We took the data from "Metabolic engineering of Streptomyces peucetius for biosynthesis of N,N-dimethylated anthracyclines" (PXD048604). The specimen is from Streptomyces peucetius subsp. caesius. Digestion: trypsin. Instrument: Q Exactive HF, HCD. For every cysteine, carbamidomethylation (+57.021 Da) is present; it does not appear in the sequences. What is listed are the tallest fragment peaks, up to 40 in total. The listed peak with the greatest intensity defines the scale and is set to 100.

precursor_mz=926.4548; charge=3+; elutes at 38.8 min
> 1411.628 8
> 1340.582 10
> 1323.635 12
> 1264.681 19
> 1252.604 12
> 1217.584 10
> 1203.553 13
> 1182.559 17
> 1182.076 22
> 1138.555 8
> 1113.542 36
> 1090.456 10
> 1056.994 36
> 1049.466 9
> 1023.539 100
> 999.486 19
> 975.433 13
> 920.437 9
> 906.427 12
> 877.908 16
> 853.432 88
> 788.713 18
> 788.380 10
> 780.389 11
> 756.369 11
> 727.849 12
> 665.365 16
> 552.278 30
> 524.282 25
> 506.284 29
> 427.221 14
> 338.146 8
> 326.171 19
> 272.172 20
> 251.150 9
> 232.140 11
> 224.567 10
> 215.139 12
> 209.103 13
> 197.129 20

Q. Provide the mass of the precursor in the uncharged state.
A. 2776.343 Da, where the mass equals 3 times (m/z − 1.00728).

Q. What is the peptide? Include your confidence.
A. LTEAHLDNFRQEAGGN[Deamidated]GLPSYPHPR, firm, 99%

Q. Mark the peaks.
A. 197.129 (b2-H2O); 209.103 (internal AH); 215.139 (b2); 251.150 (internal HL); 272.172 (y2); 326.171 (b3-H2O); 338.146 (internal EAH); 427.221 (y7^2+); 506.284 (y4); 524.282 (a5); 552.278 (b5); 665.365 (b6); 727.849 (b12^2+); 756.369 (y6); 780.389 (b7); 853.432 (y7); 877.908 (b16^2+); 906.427 (b17^2+); 920.437 (precursor-H2O^3+); 999.486 (y18^2+); 1023.539 (y9); 1056.994 (y19^2+); 1113.542 (y20^2+); 1138.555 (y10); 1182.076 (y21^2+); 1217.584 (y22^2+); 1252.604 (y12); 1323.635 (y13)

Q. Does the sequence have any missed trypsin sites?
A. 1 left uncut: after R10.

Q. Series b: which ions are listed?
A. b2, b5, b6, b7, b12, b16 and b17.

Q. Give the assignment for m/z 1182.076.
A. Ion: y21^2+. m/z: 1182.076. Corresponds to the last 21 residues (HLDNFRQEAGGNGLPSYPHPR), charge 2+.